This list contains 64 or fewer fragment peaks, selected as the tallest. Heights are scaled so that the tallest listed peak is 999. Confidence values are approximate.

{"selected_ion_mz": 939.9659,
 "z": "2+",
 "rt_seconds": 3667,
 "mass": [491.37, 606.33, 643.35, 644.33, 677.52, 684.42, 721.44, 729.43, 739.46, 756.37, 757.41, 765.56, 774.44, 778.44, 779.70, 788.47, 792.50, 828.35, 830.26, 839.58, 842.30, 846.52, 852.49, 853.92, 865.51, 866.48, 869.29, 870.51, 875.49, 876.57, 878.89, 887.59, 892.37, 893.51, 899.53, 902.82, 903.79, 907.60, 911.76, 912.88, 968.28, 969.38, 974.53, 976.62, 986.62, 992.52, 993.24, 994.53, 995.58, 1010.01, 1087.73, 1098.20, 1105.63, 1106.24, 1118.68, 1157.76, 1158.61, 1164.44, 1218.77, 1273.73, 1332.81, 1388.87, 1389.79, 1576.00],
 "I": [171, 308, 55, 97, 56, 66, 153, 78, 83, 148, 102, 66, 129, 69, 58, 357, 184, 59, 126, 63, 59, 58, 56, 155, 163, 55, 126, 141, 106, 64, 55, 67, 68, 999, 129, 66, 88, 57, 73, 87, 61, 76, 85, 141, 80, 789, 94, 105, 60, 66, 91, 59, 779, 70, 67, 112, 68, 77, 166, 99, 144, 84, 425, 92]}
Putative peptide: TAMWGNLLVTADN[Deamidated]SKEK
Confidence: confident
Next best: none close
Formula: C81H131N21O28S | Monoisotopic mass: 1877.9193 Da | Share of listed intensity explained: 66%
Ions assigned: 491.37 (y4); 606.33 (y5); 643.35 (b6-18); 644.33 (b6-17); 721.44 (y6); 756.37 (b7-18); 774.44 (b7); 788.47 (y14^2); 792.50 (y7); 853.92 (y15^2); 870.51 (b8-17); 875.49 (y8-18); 887.59 (b8); 893.51 (y8); 974.53 (y9-18); 986.62 (b9); 992.52 (y9); 1087.73 (b10); 1105.63 (y10); 1218.77 (y11); 1273.73 (b12); 1332.81 (y12); 1388.87 (b13); 1389.79 (y13); 1576.00 (y14)

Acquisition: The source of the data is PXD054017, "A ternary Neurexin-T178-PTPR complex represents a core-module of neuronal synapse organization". Species listed for the study: Mus musculus and Rattus norvegicus. The sample: material: brain membrane fraction; treatment: affinity purification with anti-TAFA2; method: Orbitrap Elite, CID top10. The proteins were cleaved with trypsin. Dissociation method: CID. Fragments were measured at unit resolution, so match them within 0.5 m/z.